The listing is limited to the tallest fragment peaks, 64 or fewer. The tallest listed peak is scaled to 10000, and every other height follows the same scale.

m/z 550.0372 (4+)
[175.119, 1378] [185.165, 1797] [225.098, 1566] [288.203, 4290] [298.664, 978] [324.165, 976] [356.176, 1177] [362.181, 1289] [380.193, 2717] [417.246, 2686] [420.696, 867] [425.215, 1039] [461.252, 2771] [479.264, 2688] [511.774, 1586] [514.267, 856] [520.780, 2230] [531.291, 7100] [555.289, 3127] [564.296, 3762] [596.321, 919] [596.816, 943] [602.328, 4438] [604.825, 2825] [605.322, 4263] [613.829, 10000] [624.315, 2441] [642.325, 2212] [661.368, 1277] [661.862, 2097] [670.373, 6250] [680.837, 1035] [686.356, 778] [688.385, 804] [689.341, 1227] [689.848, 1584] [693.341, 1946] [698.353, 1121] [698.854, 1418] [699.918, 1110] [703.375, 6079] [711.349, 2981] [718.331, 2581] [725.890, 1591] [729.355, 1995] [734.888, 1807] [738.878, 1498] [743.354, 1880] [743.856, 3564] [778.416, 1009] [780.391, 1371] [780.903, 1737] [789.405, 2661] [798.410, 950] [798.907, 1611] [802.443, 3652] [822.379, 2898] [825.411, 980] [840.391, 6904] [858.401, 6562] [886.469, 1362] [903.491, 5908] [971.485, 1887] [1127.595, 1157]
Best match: ELHVYSEIVSHTVTANELR
Estimated confidence: high
Not ruled out: none
Modified residues: none
Elemental formula: C96H153N27O32
Intensity explained: 83%
Cleavages seen: 16 of 18
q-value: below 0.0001
Source protein: GMP synthase [glutamine-hydrolyzing] (guaA, A0A0D8FXT2)
Residues: 28-46
Precursor neutral mass: 2196.120 Da
Interpreted peaks: 613.829 is y11^2 | 531.291 is y4 | 840.391 is b7-H2O | 858.401 is b7 | 670.373 is y12^2 | 703.375 is y6 | 903.491 is y8 | 602.328 is y5 | 288.203 is y2 | 605.322 is y11-NH3^2 | 564.296 is y10^2 | 802.443 is y7 | 555.289 is y10-H2O^2 | 711.349 is b6-H2O | 604.825 is y11-H2O^2 | 461.252 is b4-H2O | 380.193 is b3 | 479.264 is b4 | 417.246 is y3 | 789.405 is b14-H2O^2 | 624.315 is b5-H2O | 520.780 is y9^2 | 642.325 is b5 | 661.862 is y12-NH3^2 | 729.355 is b6 | 971.485 is b8 | 734.888 is y13^2 | 798.907 is b14^2 isotope | 725.890 is y13-H2O^2 | 511.774 is y9-H2O^2 | 689.848 is b12-H2O^2 isotope | 225.098 is int SH | 738.878 is b13-H2O^2 | 698.854 is b12^2 isotope | 175.119 is y1 | 886.469 is y8-NH3 | 362.181 is b3-H2O | 661.368 is y12-H2O^2 | 689.341 is b12-H2O^2 | 356.176 is b6-H2O^2 | 698.353 is b12^2 | 425.215 is int VSHT | 778.416 is y14^2 | 324.165 is int VSH | 798.410 is b14^2 | 420.696 is b7-H2O^2 | 514.267 is y4-NH3

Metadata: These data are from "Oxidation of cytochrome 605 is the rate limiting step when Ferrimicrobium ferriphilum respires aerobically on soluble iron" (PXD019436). The origin of the sample is Ferrimicrobium acidiphilum DSM 19497. Experimental condition: strain: DSM 19497; material: cells. Proteolytic enzyme: trypsin. The instrument in this experiment was Orbitrap Fusion; ions were fragmented by HCD.